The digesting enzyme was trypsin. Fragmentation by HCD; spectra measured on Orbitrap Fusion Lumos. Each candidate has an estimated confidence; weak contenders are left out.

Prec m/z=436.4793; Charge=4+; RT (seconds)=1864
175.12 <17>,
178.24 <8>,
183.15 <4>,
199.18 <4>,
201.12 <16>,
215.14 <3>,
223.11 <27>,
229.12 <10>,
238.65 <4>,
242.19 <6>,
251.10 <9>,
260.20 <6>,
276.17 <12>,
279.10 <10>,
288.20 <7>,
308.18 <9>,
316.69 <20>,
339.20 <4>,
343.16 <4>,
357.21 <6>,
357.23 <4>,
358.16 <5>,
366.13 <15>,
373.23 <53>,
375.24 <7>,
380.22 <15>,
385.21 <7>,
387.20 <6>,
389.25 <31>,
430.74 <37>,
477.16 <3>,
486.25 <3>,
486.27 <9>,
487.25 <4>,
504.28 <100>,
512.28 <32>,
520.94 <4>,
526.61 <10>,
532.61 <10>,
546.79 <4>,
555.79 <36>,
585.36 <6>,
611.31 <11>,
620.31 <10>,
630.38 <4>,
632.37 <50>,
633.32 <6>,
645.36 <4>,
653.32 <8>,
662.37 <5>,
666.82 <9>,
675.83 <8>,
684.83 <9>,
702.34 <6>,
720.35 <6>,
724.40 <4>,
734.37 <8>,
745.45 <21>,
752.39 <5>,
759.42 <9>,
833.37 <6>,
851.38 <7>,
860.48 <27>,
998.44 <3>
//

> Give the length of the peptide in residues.
It has 14 residues.

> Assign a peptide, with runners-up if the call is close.
1. FKVEESYDLKDTLR (firm, 99%)

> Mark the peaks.
175.12 (y(1)), 201.12 (internal VE-CO), 215.14 (internal TL), 223.11 (internal SY-CO), 229.12 (internal VE), 242.19 (internal LK), 251.10 (internal SY), 276.17 (b(2)), 279.10 (internal YD), 288.20 (y(2)), 308.18 (y(5)-NH3++), 316.69 (y(5)++), 339.20 (internal KVE-H2O), 357.21 (internal KVE), 357.23 (b(3)-H2O), 358.16 (internal VEE), 366.13 (internal SYD), 373.23 (y(6)++), 375.24 (b(3)), 389.25 (y(3)), 430.74 (y(7)++), 486.25 (internal KVEE), 486.27 (b(4)-H2O), 487.25 (b(4)-NH3), 504.28 (b(4)), 512.28 (y(8)++), 532.61 (y(13)+++), 546.79 (y(9)-H2O++), 555.79 (y(9)++), 611.31 (b(10)-H2O++), 620.31 (b(10)++), 632.37 (y(5)), 633.32 (b(5)), 675.83 (y(11)-H2O++), 684.83 (y(11)++), 702.34 (b(6)-H2O), 720.35 (b(6)), 734.37 (y(12)++), 745.45 (y(6)), 860.48 (y(7)), 998.44 (b(8))

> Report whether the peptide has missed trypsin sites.
Cleavage did not occur after K2 and K10; the total is 2.

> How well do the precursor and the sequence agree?
The computed m/z is 436.4794; the error is therefore -0.3 ppm.